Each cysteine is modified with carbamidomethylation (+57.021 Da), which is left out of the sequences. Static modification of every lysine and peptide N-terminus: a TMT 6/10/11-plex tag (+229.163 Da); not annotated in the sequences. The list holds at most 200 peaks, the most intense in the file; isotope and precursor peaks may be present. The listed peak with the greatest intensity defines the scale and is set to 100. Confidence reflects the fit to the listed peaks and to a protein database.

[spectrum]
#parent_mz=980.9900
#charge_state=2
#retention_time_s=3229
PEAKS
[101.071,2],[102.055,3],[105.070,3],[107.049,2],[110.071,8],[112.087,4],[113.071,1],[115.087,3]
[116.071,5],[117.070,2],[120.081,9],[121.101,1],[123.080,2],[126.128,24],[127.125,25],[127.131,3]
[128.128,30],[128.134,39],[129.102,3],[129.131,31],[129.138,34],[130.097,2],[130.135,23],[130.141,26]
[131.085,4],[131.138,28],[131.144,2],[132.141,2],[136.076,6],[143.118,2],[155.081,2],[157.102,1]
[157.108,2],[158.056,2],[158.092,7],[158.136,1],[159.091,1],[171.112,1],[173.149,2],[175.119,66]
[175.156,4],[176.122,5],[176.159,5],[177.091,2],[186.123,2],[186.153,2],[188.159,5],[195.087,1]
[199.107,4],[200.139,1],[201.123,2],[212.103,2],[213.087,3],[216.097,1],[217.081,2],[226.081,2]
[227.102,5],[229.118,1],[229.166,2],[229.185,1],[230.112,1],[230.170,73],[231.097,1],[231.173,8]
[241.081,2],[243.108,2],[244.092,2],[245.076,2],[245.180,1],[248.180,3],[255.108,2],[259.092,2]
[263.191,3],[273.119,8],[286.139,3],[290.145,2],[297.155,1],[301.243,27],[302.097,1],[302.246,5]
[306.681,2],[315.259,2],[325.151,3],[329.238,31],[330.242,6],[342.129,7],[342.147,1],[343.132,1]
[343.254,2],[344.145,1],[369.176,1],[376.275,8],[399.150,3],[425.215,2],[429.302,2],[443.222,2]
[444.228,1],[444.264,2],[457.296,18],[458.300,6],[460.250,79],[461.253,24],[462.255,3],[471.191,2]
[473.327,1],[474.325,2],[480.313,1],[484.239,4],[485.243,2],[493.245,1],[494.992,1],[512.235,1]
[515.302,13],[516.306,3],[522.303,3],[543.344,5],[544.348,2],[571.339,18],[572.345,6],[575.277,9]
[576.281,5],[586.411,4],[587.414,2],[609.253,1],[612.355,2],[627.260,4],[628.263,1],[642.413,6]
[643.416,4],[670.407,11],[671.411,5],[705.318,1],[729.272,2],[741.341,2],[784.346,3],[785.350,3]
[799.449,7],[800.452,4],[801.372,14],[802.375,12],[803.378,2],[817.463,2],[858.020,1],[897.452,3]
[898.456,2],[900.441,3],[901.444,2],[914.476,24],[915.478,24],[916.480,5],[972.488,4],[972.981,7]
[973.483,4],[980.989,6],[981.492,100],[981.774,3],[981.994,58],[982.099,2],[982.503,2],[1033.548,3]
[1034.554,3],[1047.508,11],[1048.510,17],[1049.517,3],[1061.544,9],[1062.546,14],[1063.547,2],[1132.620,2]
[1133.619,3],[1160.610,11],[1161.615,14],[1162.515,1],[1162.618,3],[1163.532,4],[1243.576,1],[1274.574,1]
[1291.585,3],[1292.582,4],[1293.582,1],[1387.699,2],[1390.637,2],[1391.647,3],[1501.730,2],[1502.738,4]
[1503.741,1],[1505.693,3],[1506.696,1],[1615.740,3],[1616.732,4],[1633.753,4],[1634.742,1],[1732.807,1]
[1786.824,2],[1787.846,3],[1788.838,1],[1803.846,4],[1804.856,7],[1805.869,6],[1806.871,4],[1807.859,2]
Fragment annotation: imm Q (101.071); imm E (102.055); imm R-NH3 (112.087); imm F (120.081); tag reporter (126.128); tag reporter (127.125); tag reporter (127.131); tag reporter (128.128); tag reporter (128.134); tag reporter (129.131); tag reporter (129.138); tag reporter (130.135); tag reporter (130.141); tag reporter (131.138); tag reporter (131.144); tag reporter iso1 (132.141); int. GL-CO (143.118); y1-H2O (157.108); y1-NH3 (158.092); int. GL (171.112); y1 (175.119); y1 iso1 (176.122); int. PE-CO (199.107); int. VE-CO (201.123); int. ED-CO (217.081); int. PE (227.102); int. VE (229.118); cleaved tag (230.170); cleaved tag iso1 (231.173); int. QN (243.108); int. ED (245.076); y2-NH3 (273.119); int. DGL (286.139); y2 (290.145); a1 (301.243); int. EDG (302.097); a1 iso1 (302.246); b1 (329.238); b1 iso1 (330.242); int. PED (342.129); int. PED iso1 (343.132); int. VED (344.145); int. PEDG (399.150); a2 (429.302); y4-NH3 (443.222); y4-NH3 iso1 (444.228); b2 (457.296); b2 iso1 (458.300); y4 (460.250); y4 iso1 (461.253); y4 iso2 (462.255); int. PEDGL (512.235); a3 (543.344); a3 iso1 (544.348); b3 (571.339); b3 iso1 (572.345); y5 (575.277); y5 iso1 (576.281); int. PEDGLD (627.260); int. PEDGLD iso1 (628.263); a4 (642.413); a4 iso1 (643.416); b4 (670.407); b4 iso1 (671.411); y7-NH3 (784.346); y7-NH3 iso1 (785.350); b5 (799.449); b5 iso1 (800.452); y7 (801.372); y7 iso1 (802.375); y7 iso2 (803.378); b6-NH3 (897.452); b6-NH3 iso1 (898.456); y8 (900.441); y8 iso1 (901.444); b6 (914.476); b6 iso1 (915.478); b6 iso2 (916.480); parent(2+) (980.989); a7 (1033.548); a7 iso1 (1034.554); y9 (1047.508); b7 (1061.544); a8 (1132.620); a8 iso1 (1133.619); b8 (1160.610); b8 iso1 (1161.615); b8 iso2 (1162.618); y11 (1291.585); y12 (1390.637); b11 (1501.730)
Best hit: VQNVEDFVPEDGLDR [99%]
Formula: C82[13C]4H134N21[15N]O30 | Explained intensity: 68% | Backbone bonds with an ion: 12 of 14 | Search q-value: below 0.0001 | Protein: Rab-like protein 6 (Rabl6, Q5U3K5) | Position in protein: 399-413 | Order taken from the database: P9-E10, G12-L13

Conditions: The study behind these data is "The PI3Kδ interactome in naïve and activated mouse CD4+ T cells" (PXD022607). Organism: Mus musculus. The sample: material: CD4+ T cell blasts; extract: streptavidin affinity purification; mixed: p110δ-AviTag vs control pull-down, unstimulated vs TCR-stimulated. The proteins were cleaved with trypsin. Fragment spectra were generated by HCD and measured on Q Exactive Plus.